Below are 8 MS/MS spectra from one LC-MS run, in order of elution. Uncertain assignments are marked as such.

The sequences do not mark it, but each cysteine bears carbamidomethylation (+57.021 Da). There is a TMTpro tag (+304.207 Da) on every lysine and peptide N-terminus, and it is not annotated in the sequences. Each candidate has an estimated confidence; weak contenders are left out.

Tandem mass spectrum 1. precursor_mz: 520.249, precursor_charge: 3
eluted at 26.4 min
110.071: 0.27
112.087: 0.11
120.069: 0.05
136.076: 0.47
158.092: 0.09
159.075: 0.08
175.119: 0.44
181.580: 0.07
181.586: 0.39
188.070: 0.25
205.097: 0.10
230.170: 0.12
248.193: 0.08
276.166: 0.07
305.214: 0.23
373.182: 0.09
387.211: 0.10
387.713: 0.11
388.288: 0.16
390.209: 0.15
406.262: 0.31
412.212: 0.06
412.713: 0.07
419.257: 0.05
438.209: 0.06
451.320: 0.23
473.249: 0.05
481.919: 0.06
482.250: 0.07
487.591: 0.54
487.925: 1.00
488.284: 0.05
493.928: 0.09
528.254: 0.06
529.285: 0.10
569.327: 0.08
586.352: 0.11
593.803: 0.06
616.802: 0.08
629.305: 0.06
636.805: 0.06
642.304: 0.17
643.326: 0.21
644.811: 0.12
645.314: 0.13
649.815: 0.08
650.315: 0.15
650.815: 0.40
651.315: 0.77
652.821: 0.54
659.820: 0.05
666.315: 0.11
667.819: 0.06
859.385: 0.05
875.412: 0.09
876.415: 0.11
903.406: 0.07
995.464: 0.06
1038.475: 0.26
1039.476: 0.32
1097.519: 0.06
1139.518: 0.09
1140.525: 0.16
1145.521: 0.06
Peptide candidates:
  TYS[Phospho]YNRNTR (0.95)
Modifications: phosphorylation on S3
Source protein: E3 ubiquitin-protein ligase, putative (PF3D7_1004300, Q8IJZ4)
Identified fragments: y1 +R (175.119) | y2 +T (276.166) | y3 +N (390.209) | y6^2 +YNR (412.212) | b1 +T (406.262) | b2 +Y (569.327) | y1-NH3 (158.092) | y3-NH3 (373.182) | y4-NH3 (529.285) | y5-NH3 (643.326) | y8-H3PO4^2 (528.254) | precursor-H3PO4^3 (487.591) | imm R-NH3 (112.087) | imm Y (136.076) | whole tag (305.214) | y6^2 isotope (412.713)

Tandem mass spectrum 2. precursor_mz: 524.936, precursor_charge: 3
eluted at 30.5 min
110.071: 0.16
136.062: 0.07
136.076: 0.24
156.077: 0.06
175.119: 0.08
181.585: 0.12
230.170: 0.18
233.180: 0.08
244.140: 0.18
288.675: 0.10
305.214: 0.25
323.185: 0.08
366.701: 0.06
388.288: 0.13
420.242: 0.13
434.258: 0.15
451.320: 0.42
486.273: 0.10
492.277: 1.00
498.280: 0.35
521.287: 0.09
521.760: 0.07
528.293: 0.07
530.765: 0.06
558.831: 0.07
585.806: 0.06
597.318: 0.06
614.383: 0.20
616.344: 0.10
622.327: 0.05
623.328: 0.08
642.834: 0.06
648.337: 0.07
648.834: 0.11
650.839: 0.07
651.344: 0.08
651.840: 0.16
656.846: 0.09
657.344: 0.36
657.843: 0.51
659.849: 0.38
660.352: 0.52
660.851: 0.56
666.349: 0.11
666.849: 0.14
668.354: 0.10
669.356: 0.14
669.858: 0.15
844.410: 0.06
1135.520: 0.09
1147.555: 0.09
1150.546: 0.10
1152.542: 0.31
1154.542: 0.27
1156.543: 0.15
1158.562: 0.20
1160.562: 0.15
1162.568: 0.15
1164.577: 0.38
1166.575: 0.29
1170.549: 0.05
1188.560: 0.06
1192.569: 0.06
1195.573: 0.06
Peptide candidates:
  DRS[Phospho]SEYK (0.90)
  DRSS[Phospho]EYK (0.10)
Modifications: phosphorylation on S3
Source protein: RNA-binding protein, putative (PF3D7_0716000, Q8IBU0)
Identified fragments, taking the likeliest candidate: y1 +K (451.320) | y2 +Y (614.383) | b1 +D (420.242) | b2^2 +R (288.675) | y6-H3PO4^2 (528.293) | b3-H3PO4^2 (323.185) | b4-H3PO4^2 (366.701) | precursor-H3PO4^3 (492.277) | imm Y (136.076) | whole tag (305.214)

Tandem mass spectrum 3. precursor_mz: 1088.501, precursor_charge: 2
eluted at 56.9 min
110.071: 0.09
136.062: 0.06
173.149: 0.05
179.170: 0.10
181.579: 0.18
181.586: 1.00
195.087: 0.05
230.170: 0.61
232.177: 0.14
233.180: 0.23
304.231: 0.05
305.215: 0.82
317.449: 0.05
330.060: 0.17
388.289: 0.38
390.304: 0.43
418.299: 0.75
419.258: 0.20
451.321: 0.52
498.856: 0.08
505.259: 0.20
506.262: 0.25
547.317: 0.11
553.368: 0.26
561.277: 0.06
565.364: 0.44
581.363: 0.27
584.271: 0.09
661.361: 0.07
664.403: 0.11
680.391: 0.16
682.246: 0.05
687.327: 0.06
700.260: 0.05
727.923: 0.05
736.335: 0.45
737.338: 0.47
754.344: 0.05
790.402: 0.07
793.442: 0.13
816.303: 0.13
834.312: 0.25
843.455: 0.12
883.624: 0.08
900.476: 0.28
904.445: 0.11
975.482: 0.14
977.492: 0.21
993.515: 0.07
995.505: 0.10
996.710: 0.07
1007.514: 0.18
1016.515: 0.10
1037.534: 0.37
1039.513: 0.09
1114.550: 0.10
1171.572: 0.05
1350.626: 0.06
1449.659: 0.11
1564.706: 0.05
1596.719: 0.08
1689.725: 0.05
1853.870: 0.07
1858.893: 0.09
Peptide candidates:
  IYM[Oxidation]ES[Phospho]DHGYDNK (0.99)
Modifications: oxidation on M3 and phosphorylation on S5
Source protein: Uncharacterized protein (PF3D7_1337900, A0A5K1K8U7)
Identified fragments: y1 +K (451.321) | y2 +N (565.364) | y3 +D (680.391) | y4 +Y (843.455) | y5 +G (900.476) | y6 +H (1037.534) | b1 +I (418.299) | b2 +Y (581.363) | y9-H3PO4 (1350.626) | b3-CH4SO (664.403) | b4-CH4SO (793.442) | a1 (390.304) | a2 (553.368) | precursor-H3PO4^2 (1039.513) | imm H (110.071) | whole tag (305.215)

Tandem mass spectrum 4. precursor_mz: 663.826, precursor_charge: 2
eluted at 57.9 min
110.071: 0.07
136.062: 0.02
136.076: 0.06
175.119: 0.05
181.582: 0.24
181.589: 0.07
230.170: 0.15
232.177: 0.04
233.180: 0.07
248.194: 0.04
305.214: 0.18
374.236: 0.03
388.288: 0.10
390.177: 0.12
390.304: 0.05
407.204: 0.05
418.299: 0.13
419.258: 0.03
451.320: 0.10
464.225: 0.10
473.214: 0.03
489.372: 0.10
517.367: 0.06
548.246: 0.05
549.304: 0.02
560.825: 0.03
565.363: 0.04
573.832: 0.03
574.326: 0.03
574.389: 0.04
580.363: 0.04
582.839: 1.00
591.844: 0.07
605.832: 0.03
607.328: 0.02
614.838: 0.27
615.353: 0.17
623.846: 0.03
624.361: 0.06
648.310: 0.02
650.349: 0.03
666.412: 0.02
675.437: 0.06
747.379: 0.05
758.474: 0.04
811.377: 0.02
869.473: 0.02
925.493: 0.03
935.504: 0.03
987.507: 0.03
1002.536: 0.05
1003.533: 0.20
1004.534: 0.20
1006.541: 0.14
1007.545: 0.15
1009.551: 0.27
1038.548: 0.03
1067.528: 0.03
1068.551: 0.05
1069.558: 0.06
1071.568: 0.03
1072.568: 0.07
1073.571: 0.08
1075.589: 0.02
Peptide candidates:
  LVGTM[Oxidation]YS[Phospho]R (0.98)
Modifications: oxidation on M5 and phosphorylation on S7
Source protein: Chorein N-terminal domain-containing protein (PF3D7_0522400, C0H4F8)
Identified fragments: y1 +R (175.119) | b1 +L (418.299) | b2 +V (517.367) | b3 +G (574.389) | b4 +T (675.437) | y3-H3PO4 (407.204) | y7-H3PO4 (811.377) | b5-CH4SO (758.474) | a1 (390.304) | a2 (489.372) | precursor-H3PO4^2 (614.838) | imm Y (136.076) | whole tag (305.214)

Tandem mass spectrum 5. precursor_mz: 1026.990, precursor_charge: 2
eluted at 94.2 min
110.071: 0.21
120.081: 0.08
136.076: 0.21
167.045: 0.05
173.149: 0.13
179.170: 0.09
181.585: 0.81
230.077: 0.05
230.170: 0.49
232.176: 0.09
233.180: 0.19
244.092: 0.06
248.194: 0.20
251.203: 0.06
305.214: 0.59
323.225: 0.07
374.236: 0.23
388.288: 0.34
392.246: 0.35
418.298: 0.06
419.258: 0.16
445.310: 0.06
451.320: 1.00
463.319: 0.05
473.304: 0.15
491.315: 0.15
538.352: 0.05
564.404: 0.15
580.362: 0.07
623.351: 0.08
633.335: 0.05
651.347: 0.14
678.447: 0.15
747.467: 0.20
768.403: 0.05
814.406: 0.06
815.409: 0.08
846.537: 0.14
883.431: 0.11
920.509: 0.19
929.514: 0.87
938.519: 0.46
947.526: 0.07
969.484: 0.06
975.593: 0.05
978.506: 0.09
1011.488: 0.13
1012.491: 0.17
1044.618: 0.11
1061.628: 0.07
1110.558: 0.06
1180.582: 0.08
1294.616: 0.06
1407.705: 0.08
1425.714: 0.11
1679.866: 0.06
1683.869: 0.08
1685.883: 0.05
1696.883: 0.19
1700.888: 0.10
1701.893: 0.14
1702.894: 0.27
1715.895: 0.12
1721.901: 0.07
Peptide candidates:
  SVCYS[Phospho]QVS[Phospho]NLK (0.99)
Modifications: phosphorylation on S5 and phosphorylation on S8
Source protein: Uncharacterized protein (PF3D7_1435600, Q8ILA8)
Identified fragments: y1 +K (451.320) | y2 +L (564.404) | y3 +N (678.447) | b1 +S (392.246) | b2 +V (491.315) | b3 +C (651.347) | b4 +Y (814.406) | y4-H3PO4 (747.467) | y5-H3PO4 (846.537) | b2-H2O (473.304) | b3-H2O (633.335) | b5-H3PO4 (883.431) | b6-H3PO4 (1011.488) | b7-H3PO4 (1110.558) | a2 (463.319) | a3 (623.351) | imm Y (136.076) | whole tag (305.214)

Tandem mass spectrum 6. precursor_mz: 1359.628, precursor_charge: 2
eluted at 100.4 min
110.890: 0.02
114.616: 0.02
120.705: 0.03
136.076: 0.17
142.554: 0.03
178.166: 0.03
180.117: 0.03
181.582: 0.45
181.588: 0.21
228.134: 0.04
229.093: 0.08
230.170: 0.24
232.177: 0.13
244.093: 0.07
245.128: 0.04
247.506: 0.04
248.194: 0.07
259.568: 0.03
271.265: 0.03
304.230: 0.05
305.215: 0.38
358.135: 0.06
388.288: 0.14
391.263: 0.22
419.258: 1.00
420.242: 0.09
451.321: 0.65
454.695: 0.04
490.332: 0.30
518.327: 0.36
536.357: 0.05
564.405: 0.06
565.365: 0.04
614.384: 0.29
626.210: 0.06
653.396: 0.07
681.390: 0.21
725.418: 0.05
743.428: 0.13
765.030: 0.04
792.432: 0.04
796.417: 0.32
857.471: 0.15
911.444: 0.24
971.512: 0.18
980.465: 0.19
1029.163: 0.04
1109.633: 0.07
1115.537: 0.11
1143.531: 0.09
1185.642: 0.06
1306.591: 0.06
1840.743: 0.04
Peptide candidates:
  NVYDDS[Phospho]YYETINNEYK (0.99)
Modifications: phosphorylation on S6
Source protein: Allantoicase domain-containing protein (PF3D7_0729100, C0H4Q1)
Identified fragments: y1 +K (451.321) | y2 +Y (614.384) | y3 +E (743.428) | y4 +N (857.471) | y5 +N (971.512) | y7 +TI (1185.642) | b1 +N (419.258) | b2 +V (518.327) | b3 +Y (681.390) | b4 +D (796.417) | b5 +D (911.444) | y3-H2O (725.418) | b6-H3PO4 (980.465) | b7-H3PO4 (1143.531) | b8-H3PO4 (1306.591) | a1 (391.263) | a2 (490.332) | a3 (653.396) | int(IN) (228.134) | int(NN) (229.093) | int(NE) (244.093) | int(NNE) (358.135) | imm Y (136.076) | whole tag (305.215)

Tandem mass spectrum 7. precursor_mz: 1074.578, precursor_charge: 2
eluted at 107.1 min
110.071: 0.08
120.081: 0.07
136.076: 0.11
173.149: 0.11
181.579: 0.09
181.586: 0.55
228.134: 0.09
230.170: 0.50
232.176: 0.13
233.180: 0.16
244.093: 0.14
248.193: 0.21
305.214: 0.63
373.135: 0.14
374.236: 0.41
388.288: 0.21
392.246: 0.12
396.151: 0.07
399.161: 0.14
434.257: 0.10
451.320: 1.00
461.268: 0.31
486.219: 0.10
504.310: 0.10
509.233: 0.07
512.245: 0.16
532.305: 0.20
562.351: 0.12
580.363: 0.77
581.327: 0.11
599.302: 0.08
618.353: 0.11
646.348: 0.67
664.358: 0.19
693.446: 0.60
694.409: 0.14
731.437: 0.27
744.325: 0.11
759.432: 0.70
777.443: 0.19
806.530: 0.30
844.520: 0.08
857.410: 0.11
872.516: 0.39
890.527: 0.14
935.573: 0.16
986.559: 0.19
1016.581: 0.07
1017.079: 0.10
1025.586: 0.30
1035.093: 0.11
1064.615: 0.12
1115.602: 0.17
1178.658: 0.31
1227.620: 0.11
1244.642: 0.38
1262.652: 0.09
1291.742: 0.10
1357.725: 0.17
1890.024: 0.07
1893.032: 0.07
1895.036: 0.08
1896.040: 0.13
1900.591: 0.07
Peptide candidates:
  SS[Phospho]ANLINEEIIEK (0.70)
  S[Phospho]SANLINEEIIEK (0.25)
Source protein: Basal complex protein BCP1 (PF3D7_1436200, Q8ILA2)
Identified fragments, taking the likeliest candidate: y1 +K (451.320) | y2 +E (580.363) | y3 +I (693.446) | y4 +I (806.530) | y5 +E (935.573) | y6 +E (1064.615) | y7 +N (1178.658) | y8 +I (1291.742) | b1 +S (392.246) | b4 +S[Phospho]AN (744.325) | b5 +L (857.410) | y2-H2O (562.351) | y9-NH3^2 (694.409) | b2-H3PO4 (461.268) | b3-H3PO4 (532.305) | b4-H3PO4 (646.348) | b5-H3PO4 (759.432) | b6-H3PO4 (872.516) | b7-H3PO4 (986.559) | b8-H3PO4 (1115.602) | b9-H3PO4 (1244.642) | b10-H3PO4 (1357.725) | precursor-H3PO4^2 (1025.586) | int(NL) (228.134) | int(NE) (244.093) | int(NEE) (373.135) | int(INEE) (486.219) | whole tag (305.214)

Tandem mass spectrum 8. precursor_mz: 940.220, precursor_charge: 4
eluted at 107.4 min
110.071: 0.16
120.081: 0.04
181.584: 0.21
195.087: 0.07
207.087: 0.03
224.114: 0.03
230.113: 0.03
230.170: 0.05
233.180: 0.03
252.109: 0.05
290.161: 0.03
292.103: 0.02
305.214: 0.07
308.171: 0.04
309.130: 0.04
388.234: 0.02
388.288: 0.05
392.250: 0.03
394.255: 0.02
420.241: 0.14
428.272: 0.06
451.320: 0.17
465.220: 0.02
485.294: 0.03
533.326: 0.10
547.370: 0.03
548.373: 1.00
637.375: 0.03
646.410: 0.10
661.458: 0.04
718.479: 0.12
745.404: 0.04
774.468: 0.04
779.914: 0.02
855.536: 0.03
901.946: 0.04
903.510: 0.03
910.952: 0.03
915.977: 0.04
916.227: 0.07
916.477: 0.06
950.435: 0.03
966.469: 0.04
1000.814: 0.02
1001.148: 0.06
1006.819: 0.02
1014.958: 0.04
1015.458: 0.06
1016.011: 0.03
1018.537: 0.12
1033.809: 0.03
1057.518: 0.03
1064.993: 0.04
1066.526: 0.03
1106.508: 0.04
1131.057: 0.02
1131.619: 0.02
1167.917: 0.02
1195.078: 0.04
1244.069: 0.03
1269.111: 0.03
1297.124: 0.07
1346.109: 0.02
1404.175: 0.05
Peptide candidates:
  DLLQEDLGGSRS[Phospho]EDEVTQEFGVNHGIPK (0.50)
  DLLQEDLGGS[Phospho]RSEDEVTQEFGVNHGIPK (0.45)
Source protein: Erythrocyte binding antigen-175 (PF3D7_0731500, Q8IBE8)
Identified fragments, taking the likeliest candidate: y1 +K (451.320) | y2 +P (548.373) | y3 +I (661.458) | y4 +G (718.479) | y5 +H (855.536) | y5^2 (428.272) | y6^2 +N (485.294) | b1 +D (420.241) | b2 +L (533.326) | b3 +L (646.410) | b4 +Q (774.468) | b5 +E (903.510) | b6 +D (1018.537) | b7 +L (1131.619) | b14^2 (950.435) | b15^2 +E (1014.958) | b17-NH3^2 (1106.508) | a1 (392.250) | int(HG) (195.087) | int(NH-CO) (224.114) | int(TQ) (230.113) | int(NH) (252.109) | int(HGI) (308.171) | int(NHG) (309.130) | imm H (110.071) | imm F (120.081) | whole tag (305.214) | b15^2 isotope (1015.458)

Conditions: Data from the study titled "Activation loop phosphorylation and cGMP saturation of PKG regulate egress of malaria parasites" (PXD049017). The analysed material came from Plasmodium falciparum 3D7. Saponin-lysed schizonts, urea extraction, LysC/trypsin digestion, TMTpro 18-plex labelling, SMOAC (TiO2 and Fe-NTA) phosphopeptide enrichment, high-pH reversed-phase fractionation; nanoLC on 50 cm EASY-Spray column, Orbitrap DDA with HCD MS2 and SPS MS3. Sample details: strain: 3D7; material: schizonts; treatment: compound 2 for 2 h then washout for 15 min; extract: phosphopeptides (SMOAC TiO2 and Fe-NTA), high pH reversed-phase fraction; tmt mix: PKG-GFP control, pkg T695A and pkg T695E lines (rapamycin treated), 3 biological x 2 technical replicates; fraction: 4. Digestion enzyme: trypsin. Fragmentation: HCD; instrument: Orbitrap Eclipse.